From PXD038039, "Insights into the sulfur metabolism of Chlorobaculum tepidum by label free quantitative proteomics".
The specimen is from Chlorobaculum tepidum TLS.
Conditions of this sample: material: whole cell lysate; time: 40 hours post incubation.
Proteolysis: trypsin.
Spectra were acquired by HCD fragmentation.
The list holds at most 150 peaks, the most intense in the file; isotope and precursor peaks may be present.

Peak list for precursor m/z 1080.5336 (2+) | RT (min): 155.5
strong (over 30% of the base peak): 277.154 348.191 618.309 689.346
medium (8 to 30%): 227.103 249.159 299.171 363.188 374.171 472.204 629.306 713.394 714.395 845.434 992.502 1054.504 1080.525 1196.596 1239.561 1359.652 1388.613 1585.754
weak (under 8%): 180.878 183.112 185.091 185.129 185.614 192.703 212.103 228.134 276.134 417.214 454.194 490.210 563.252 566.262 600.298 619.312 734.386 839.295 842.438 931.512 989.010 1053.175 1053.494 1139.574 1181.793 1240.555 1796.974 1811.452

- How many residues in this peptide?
  Its length is 20 residues.

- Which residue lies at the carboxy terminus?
  Lysine (K)

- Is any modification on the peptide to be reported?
  No modification to report.

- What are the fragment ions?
  363.188 y3+, 618.309 y6+, 689.346 y7+, 845.434 y9+, 992.502 y10+, 1139.574 y11+, 1196.596 y12+, 1359.652 y13+, 1585.754 y15+, 277.154 b2+, 348.191 b3+, 600.298 y6-H2O+, 249.159 a2+, 185.129 int. AI, 212.103 int. NP, 227.103 int. PE, 228.134 int. IN, 299.171 int. AIN, 472.204 int. PGTSE, 619.312 y6+ isotope

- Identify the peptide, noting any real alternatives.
  1. LYAINPEYGFFGVAPGTSEK	very strong, 99%
Apparently also in the isolation window: LRDVSYFGDADQFSFTGSADDDVVYQYR [z=3] - 629.306 y4+, 734.386 b6+, 1053.494 b9+, 1239.561 b11+